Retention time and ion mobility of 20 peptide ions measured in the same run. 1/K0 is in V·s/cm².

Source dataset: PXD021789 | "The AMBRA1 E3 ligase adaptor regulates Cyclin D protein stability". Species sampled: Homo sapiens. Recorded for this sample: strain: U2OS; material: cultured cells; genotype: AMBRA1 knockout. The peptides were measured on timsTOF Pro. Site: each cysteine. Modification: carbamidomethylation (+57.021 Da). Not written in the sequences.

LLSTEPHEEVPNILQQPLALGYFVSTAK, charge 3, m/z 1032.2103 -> 1/K0 1.081, RT 35.3 min
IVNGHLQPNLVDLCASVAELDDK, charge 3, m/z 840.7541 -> 1/K0 0.978, RT 27.4 min
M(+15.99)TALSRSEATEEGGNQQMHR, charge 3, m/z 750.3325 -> 1/K0 0.907, RT 23.4 min
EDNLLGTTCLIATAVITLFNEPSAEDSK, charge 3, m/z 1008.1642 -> 1/K0 1.192, RT 47.0 min
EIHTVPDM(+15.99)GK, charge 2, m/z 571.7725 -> 1/K0 0.886, RT 3.9 min
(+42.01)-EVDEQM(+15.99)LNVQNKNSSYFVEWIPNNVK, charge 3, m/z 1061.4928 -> 1/K0 1.061, RT 30.0 min
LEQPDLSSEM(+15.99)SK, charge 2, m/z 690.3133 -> 1/K0 0.974, RT 10.1 min
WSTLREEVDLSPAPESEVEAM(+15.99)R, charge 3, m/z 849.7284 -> 1/K0 0.962, RT 20.8 min
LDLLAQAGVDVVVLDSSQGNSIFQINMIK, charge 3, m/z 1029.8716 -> 1/K0 1.085, RT 46.0 min
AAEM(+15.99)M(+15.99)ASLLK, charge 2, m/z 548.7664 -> 1/K0 0.898, RT 9.6 min
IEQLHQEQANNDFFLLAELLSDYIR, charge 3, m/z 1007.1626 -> 1/K0 1.055, RT 44.7 min
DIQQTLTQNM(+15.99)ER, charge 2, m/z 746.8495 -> 1/K0 1.006, RT 12.8 min
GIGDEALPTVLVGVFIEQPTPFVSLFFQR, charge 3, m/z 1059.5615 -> 1/K0 1.116, RT 47.0 min
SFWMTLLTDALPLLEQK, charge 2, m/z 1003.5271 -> 1/K0 1.210, RT 46.7 min
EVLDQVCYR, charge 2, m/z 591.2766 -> 1/K0 0.905, RT 13.6 min
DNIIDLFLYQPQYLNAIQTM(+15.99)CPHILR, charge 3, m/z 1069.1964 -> 1/K0 1.083, RT 38.7 min
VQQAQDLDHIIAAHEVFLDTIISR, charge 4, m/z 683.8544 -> 1/K0 0.918, RT 32.7 min
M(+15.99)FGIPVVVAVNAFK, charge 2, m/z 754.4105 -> 1/K0 1.046, RT 32.4 min
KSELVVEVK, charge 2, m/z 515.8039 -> 1/K0 0.873, RT 9.9 min
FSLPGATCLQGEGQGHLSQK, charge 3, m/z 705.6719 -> 1/K0 0.973, RT 19.6 min